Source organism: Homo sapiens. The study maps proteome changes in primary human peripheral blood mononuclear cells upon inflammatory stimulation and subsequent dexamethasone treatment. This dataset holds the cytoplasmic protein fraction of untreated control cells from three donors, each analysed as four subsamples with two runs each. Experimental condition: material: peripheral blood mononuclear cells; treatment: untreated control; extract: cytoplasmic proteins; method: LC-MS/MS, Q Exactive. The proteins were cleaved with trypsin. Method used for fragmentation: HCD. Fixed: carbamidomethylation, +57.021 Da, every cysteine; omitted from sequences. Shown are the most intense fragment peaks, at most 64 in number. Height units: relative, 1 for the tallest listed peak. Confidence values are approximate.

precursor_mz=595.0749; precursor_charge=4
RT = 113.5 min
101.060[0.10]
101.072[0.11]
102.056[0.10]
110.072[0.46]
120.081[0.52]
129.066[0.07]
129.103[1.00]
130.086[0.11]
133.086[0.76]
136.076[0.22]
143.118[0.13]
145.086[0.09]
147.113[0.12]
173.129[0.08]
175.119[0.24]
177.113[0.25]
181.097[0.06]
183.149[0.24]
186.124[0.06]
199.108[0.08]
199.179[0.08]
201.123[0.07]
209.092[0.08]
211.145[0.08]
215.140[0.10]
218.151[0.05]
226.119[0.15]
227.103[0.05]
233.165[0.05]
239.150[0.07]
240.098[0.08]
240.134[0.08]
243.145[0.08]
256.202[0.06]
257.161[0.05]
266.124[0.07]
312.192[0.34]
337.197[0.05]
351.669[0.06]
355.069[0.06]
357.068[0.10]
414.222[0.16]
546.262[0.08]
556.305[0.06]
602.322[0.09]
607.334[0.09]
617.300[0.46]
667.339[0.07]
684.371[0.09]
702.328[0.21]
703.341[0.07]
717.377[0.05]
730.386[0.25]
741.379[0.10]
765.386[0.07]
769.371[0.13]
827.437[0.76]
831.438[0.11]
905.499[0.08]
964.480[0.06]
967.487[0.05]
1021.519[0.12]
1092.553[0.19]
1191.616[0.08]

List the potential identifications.
1. KQGLEQFINKVAGHPLAQNER (0.99)

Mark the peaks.
  175.119 y1
  546.262 y4
  617.300 y5
  730.386 y6
  827.437 y7
  414.222 y7++
  1021.519 y9
  1092.553 y10
  1191.616 y11
  717.377 y13++
  257.161 b2
  556.305 b5
  684.371 b6
  831.438 b7
  967.487 y17-NH3++
  239.150 b2-H2O
  240.134 b2-NH3
  667.339 b6-NH3
  129.066 int. AG
  183.149 int. PL-CO
  211.145 int. PL
  243.145 int. NK
  266.124 int. AGH
  101.072 imm(Q)
  102.056 imm(E)
  110.072 imm(H)
  120.081 imm(F)

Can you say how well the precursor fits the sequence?
The m/z should be 595.0738 in theory, so the error is +1.8 ppm.

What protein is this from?
Sorting nexin-3 (SNX3, O60493), residues 119 to 139.

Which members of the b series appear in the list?
b2, b5, b6 and b7.

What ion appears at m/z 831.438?
m/z: 831.438 | Ion: b7 | Description: the first 7 residues (KQGLEQF), charge 1+